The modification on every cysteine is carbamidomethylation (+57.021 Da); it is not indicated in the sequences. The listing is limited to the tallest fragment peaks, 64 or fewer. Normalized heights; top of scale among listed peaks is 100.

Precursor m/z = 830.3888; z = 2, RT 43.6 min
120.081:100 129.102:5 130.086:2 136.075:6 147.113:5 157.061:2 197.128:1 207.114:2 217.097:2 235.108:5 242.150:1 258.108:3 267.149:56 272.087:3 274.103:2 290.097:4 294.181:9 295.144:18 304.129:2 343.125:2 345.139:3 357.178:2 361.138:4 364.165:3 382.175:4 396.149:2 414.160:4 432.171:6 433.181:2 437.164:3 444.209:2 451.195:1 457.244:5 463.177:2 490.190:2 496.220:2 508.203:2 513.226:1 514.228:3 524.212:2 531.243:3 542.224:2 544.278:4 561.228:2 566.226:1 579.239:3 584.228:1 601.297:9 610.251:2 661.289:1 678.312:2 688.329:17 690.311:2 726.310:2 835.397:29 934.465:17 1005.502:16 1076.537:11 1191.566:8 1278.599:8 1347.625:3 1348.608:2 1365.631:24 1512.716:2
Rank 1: FFSSDAAVFSGSYFK [99%]
Modified residues: none
Formula: C80H106N16O23
Explained intensity: 88%
Bond coverage: 13 of 14
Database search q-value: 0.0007
Residues whose order the peaks leave open: none
Interpreted peaks:
147.113: y1
294.181: y2
457.244: y3
544.278: y4
601.297: y5
688.329: y6
835.397: y7
934.465: y8
1005.502: y9
1076.537: y10
1191.566: y11
1278.599: y12
1365.631: y13
295.144: b2
382.175: b3
584.228: b5
726.310: b7
129.102: y1-H2O
130.086: y1-NH3
1347.625: y13-H2O
364.165: b3-H2O
451.195: b4-H2O
566.226: b5-H2O
267.149: a2
207.114: int FS-CO
217.097: int FS-H2O
235.108: int FS
242.150: int AAV
258.108: int DAA
272.087: int SSD-H2O
274.103: int SDA
290.097: int SSD
345.139: int SDAA
357.178: int DAAV
361.138: int SSDA
437.164: int FSSD
120.081: immonium F
136.075: immonium Y

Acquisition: The proteins were cleaved with trypsin. Mass spectrometer Q Exactive HF, fragmentation HCD.